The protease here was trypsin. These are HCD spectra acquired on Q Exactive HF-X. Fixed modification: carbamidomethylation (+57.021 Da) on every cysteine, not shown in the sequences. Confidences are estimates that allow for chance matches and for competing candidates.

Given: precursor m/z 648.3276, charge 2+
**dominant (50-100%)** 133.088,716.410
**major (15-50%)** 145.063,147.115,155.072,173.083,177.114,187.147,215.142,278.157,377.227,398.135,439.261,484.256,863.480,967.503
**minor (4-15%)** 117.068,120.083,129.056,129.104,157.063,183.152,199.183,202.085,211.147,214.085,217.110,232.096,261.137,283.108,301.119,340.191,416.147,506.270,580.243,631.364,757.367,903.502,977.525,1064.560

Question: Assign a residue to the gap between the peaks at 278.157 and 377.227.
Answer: They sit 99.070 apart, and that matches valine (V) (residue mass 99.068).

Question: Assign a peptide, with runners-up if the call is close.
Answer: SGSSNFPIEVMK
Estimated probability: 99%

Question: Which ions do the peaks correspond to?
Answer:
117.07 → a2
120.08 → immonium F
129.10 → y1-18
145.06 → b2
147.12 → y1
214.09 → b3-18
232.10 → b3
278.16 → y2
301.12 → b4-18
340.19 → PIE internal
377.23 → y3
416.15 → b5-17
439.26 → PIEV internal
506.27 → y4
580.24 → b6
716.41 → y6
863.48 → y7
977.53 → y8
1064.56 → y9